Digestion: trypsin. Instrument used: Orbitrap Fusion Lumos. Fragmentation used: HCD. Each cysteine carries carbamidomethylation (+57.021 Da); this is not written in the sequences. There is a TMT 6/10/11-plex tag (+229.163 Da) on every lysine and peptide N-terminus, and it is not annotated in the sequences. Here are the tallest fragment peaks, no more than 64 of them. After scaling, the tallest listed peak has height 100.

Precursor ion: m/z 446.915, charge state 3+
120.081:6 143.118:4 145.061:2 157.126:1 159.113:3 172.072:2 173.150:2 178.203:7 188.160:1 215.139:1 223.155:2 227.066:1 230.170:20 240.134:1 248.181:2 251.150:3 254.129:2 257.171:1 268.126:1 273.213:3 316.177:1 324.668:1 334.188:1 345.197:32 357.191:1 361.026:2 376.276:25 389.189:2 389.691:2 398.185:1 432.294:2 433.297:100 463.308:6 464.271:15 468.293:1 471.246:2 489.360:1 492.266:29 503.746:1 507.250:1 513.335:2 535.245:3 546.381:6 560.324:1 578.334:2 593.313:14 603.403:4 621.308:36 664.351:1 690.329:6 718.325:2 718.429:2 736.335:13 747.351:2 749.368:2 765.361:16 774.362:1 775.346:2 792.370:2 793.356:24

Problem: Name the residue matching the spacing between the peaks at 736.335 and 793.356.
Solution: The separation is 57.021, consistent with glycine (G) at residue mass 57.021.

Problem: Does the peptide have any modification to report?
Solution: No reportable modification.

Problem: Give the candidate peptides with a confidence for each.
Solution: {"DFEDGIGK": 0.99}

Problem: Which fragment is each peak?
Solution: Imm-F = 120.08, tag ion = 230.17, b1 = 345.20, y1 = 376.28, y2 = 433.30, a2 = 464.27, b2 = 492.27, y3 = 546.38, a3 = 593.31, y4 = 603.40, b3 = 621.31, b4-H2O = 718.33, y5 = 718.43, b4 = 736.34, a5 = 765.36, b5-H2O = 775.35, b5 = 793.36

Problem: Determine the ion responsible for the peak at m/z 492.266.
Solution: mz=492.266; ion=b2; description=the first 2 residues (DF), charge 1+

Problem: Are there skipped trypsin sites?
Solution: Missed sites: 0.

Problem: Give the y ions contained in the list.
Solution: y1, y2, y3, y4 and y5.